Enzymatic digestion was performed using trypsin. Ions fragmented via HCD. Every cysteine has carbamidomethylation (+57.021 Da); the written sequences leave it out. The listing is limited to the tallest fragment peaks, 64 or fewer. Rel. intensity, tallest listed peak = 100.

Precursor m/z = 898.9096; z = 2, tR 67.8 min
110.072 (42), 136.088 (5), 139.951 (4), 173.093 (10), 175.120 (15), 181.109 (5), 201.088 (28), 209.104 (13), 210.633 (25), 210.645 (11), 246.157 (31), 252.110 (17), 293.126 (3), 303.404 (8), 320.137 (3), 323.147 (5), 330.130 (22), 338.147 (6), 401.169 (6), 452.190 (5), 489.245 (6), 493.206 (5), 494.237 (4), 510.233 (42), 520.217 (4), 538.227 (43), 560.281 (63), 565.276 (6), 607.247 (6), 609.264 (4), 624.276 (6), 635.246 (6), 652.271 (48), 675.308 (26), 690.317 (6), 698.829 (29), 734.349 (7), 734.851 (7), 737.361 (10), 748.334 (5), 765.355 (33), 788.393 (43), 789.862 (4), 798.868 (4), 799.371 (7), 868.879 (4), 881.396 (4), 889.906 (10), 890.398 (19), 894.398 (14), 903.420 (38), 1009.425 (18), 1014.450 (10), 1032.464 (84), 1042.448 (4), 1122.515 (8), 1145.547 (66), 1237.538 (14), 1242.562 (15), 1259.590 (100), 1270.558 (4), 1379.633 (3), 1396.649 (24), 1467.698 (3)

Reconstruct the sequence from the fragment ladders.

Given a precursor m/z of 898.9096 and a charge of 2+, the neutral mass equals 1795.805 Da.

y-ion ladder, read starting at the C-terminus, from H2O plus a proton (19.018):
y1 175.120: +156.102 = R
y2 246.157: +71.037 = A
y4 489.245: +243.088 = a gap (could be D + Q, or E + N, or G + W, in either order)
y5 560.281: +71.036 = A
y6 675.308: +115.027 = D
y7 788.393: +113.085 = L/I
y8 903.420: +115.027 = D
y9 1032.464: +129.044 = E
y10 1145.547: +113.083 = L/I
y11 1259.590: +114.043 = N
y12 1396.649: +137.059 = H
y13 1467.698: +71.049 = A
Remaining mass between the last y ion and MH+: 329.11 = a gap that this step does not resolve

b series, read from the N-terminus, beginning at a proton (1.007):
b2 201.088: +200.081 = a gap (could be A + E, in either order)
b3 330.130: +129.042 = E
b4 401.169: +71.039 = A
b5 538.227: +137.058 = H
b6 652.271: +114.044 = N
b7 765.355: +113.084 = L/I
b8 894.398: +129.043 = E
b9 1009.425: +115.027 = D
b10 1122.515: +113.090 = L/I
b11 1237.538: +115.023 = D

So far the sequence reads <200.081>EAHNLEDLDA<243.088>AR, with masses in place of the unread parts. Each L may be isoleucine.

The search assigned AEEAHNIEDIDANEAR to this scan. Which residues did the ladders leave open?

AE weighs 200.080, for the gap of 200.081.
NE weighs 243.086, for the gap of 243.088.
Total: 1795.797 Da calculated, 1795.805 Da from the precursor.

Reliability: firm, 99%
What each peak is: y11 = 1259.590 | y9 = 1032.464 | y10 = 1145.547 | y5 = 560.281 | b6 = 652.271 | y7 = 788.393 | b5 = 538.227 | imm H = 110.072 | a5 = 510.233 | y8 = 903.420 | b7 = 765.355 | y2 = 246.157 | y12²⁺ = 698.829 | b2 = 201.088 | y6 = 675.308 | y12 = 1396.649 | b3 = 330.130 | precursor-NH3²⁺ = 890.398 | b9 = 1009.425 | int HN = 252.110 | y1 = 175.120 | y11-NH3 = 1242.562 | b8 = 894.398 | b11 = 1237.538 | int AH = 209.104 | a7 = 737.361 | y9-H2O = 1014.450 | precursor-H2O²⁺ = 889.906 | a2 = 173.093 | b10 = 1122.515 | y13²⁺ 13C = 734.851 | y13²⁺ = 734.349 | y14²⁺ 13C = 799.371 | y4 = 489.245 | b4 = 401.169 | a6 = 624.276 | b6-NH3 = 635.246 | int EAH = 338.147 | y12-NH3²⁺ = 690.317 | int EAHN = 452.190 | int AHN = 323.147 | int AH-CO = 181.109 | b7-NH3 = 748.334 | y14-H2O²⁺ = 789.862 | int HNIE = 494.237 | y14²⁺ = 798.868 | b5-H2O = 520.217 | y12-NH3 = 1379.633 | int EAH-H2O = 320.137 | y13 = 1467.698